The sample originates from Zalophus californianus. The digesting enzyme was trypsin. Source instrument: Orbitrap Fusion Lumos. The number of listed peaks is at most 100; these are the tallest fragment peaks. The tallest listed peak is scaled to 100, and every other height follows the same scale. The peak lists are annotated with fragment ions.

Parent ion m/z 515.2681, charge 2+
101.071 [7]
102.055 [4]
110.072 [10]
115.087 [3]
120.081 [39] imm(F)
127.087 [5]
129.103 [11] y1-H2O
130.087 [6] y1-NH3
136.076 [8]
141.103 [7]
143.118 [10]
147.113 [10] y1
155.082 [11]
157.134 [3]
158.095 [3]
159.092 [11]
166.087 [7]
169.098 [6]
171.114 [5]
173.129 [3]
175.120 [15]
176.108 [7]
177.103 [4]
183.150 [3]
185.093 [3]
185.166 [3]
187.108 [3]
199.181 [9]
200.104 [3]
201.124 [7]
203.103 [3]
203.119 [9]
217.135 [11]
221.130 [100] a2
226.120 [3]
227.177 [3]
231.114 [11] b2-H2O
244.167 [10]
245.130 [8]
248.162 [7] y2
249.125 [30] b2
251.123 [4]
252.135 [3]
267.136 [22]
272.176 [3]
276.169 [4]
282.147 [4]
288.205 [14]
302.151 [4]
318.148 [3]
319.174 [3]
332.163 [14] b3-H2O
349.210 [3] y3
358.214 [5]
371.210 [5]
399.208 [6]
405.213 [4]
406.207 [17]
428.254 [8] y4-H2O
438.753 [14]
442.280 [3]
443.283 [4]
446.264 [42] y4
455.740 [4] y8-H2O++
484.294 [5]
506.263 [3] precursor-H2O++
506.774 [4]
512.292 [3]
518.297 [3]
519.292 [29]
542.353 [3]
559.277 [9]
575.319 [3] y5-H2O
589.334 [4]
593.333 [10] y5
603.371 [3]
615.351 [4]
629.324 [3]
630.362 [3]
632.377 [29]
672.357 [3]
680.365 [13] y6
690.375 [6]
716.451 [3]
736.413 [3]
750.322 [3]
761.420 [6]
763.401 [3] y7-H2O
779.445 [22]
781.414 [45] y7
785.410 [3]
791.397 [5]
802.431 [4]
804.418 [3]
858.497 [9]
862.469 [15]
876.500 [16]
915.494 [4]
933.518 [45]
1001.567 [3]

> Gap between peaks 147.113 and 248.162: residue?
The two peaks differ by 101.049; this matches threonine (T), residue mass 101.048.

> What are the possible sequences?
TFTSFPTTK (confidence 99%)

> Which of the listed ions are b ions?
b2.

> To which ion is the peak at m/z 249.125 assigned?
Peak m/z 249.125 -> b2: the first 2 residues (TF), charge 1+.

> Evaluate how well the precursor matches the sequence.
theoretical_mz=515.2662; error=+3.7 ppm.